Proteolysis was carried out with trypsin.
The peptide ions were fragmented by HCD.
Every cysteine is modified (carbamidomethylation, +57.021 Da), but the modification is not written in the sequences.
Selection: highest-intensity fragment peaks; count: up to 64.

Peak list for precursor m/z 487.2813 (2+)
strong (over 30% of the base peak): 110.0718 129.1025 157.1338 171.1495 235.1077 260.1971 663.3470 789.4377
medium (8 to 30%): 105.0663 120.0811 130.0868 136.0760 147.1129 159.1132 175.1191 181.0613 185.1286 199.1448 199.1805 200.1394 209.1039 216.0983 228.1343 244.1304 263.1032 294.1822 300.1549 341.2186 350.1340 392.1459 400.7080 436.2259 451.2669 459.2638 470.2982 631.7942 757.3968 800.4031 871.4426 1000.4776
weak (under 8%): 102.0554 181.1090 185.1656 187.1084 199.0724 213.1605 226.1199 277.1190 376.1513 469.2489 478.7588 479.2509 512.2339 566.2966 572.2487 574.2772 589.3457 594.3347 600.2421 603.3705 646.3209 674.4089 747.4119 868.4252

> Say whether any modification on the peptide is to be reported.
No, there is none to report.

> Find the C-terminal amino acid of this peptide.
The residue is lysine (K).

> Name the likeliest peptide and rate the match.
AIDALETIK (99%)

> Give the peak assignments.
y1 = 147.1129, y2 = 260.1971, y5 = 603.3705, y6 = 674.4089, y7 = 789.4377, b2 = 185.1286, b3 = 300.1549, y1-H2O = 129.1025, y1-NH3 = 130.0868, a2 = 157.1338, immonium E = 102.0554

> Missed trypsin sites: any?
No site was missed.

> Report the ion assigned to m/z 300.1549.
m/z 300.1549 is identified as b3, representing the first 3 residues (AID), charge 1+.